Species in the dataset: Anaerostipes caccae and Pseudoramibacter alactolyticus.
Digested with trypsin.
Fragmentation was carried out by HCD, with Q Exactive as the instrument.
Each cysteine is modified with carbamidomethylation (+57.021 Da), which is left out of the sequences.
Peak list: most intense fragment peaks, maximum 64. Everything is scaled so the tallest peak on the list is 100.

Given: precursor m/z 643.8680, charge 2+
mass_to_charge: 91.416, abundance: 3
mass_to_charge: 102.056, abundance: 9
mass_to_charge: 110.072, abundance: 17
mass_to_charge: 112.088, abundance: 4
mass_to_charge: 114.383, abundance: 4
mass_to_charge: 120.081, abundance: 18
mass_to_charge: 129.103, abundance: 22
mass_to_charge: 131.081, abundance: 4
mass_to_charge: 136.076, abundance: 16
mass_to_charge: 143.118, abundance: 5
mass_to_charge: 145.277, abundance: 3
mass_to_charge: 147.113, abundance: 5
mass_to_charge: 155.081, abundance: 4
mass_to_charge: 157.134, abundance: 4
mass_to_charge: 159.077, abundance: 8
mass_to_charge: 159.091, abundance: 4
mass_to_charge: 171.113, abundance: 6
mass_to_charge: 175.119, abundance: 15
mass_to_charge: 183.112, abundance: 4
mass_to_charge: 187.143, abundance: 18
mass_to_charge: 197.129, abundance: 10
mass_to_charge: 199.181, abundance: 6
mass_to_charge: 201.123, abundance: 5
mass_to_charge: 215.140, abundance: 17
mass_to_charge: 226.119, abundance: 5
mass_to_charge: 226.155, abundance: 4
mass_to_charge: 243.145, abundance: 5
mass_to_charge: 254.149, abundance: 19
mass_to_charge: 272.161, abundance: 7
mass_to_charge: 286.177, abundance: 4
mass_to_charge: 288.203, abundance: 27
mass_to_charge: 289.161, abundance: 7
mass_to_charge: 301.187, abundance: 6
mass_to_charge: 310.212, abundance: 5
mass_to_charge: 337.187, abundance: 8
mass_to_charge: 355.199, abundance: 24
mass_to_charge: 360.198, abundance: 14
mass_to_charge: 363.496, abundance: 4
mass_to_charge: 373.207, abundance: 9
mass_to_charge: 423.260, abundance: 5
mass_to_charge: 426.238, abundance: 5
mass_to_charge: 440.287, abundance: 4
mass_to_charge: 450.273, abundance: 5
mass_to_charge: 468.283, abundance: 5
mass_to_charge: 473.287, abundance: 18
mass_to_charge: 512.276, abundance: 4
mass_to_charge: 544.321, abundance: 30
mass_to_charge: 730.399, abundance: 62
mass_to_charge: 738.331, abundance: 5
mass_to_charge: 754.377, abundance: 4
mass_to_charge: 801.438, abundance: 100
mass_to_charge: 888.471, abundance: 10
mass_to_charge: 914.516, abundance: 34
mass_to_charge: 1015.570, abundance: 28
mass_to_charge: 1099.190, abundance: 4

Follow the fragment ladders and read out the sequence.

Neutral precursor mass: 1285.721 Da, from m/z 643.8680 at charge 2+.

The y ions, taken from the C-terminus, build up from water plus a proton (19.018):
y1 175.119: +156.101 = R
y2 289.161: +114.042 = N
y3 360.198: +71.037 = A
y4 473.287: +113.089 = L/I
y5 544.321: +71.034 = A
y6 730.399: +186.078 = W
y7 801.438: +71.039 = A
y8 914.516: +113.078 = L/I
y9 1015.570: +101.054 = T
Intact peptide (MH+) less the final y ion: 271.16 = residues left unassigned

b series from the N-terminal end, starting value H+ (1.007):
b2 159.077: +158.070 = a gap (could be A + S, or G + T, in either order)
b3 272.161: +113.084 = L/I
b4 373.207: +101.046 = T

So far the sequence reads [158.070]LTLAWALANR, with masses in place of the unread parts. Read L as L or I.

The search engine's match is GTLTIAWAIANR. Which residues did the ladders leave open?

158.070 = GT (calculated 158.069)
Peptide mass: 1285.714 Da (calculated).

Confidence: 0.99
Annotated peaks: immonium R-NH3 112.088; a2 131.081; b2 159.077; immonium W 159.091; y1 175.119; int(TL-CO) 187.143; int(TL-H2O) 197.129; int(TL) 215.140; b3-H2O 254.149; b3 272.161; int(TIA) 286.177; y2 289.161; b4-H2O 355.199; y3 360.198; b4 373.207; b5-H2O 468.283; y4 473.287; y5 544.321; y6 730.399; y7 801.438; y8 914.516; y9 1015.570